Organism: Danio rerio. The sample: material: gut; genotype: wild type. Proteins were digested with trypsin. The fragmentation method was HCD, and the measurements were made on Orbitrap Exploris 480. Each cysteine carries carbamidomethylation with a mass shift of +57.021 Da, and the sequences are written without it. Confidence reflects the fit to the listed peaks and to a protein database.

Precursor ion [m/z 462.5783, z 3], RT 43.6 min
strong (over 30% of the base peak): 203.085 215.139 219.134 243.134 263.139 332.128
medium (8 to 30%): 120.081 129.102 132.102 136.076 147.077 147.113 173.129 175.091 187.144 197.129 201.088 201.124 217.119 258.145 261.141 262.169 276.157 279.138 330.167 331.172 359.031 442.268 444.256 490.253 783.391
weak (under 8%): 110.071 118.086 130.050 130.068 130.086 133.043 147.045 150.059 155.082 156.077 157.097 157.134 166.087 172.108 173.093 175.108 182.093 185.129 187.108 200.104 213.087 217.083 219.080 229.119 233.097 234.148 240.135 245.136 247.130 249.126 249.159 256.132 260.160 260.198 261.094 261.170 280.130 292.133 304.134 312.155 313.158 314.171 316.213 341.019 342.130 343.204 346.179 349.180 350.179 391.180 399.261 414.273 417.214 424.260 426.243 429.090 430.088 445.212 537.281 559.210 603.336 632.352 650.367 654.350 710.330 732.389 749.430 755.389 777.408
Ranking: {"KEAIPDEIVDEK": "90%"}
PTMs: none
Monoisotopic mass: 1384.7086 Da
Backbone bonds with an ion: 8 of 11
Source protein: Villin-1 (vil1, F1QVU3)
Protein's organism: Danio rerio
Measured neutral mass: 1384.713 Da
Peptide ends: one end was not made by the enzyme
Order not fixed by the main ion series: K1-E2, A3-I4, P5-D6
What each peak is: 129.102 -> y1-H2O, 490.253 -> y4, 147.113 -> y1, 258.145 -> b2, 276.157 -> y2, 442.268 -> b4, 783.391 -> b7, 391.180 -> y3, 654.350 -> b6, 312.155 -> b3-NH3, 130.086 -> y1-NH3, 603.336 -> y5, 414.273 -> a4, 240.135 -> b2-H2O, 130.068 -> y2-NH3++, 424.260 -> b4-H2O, 732.389 -> y6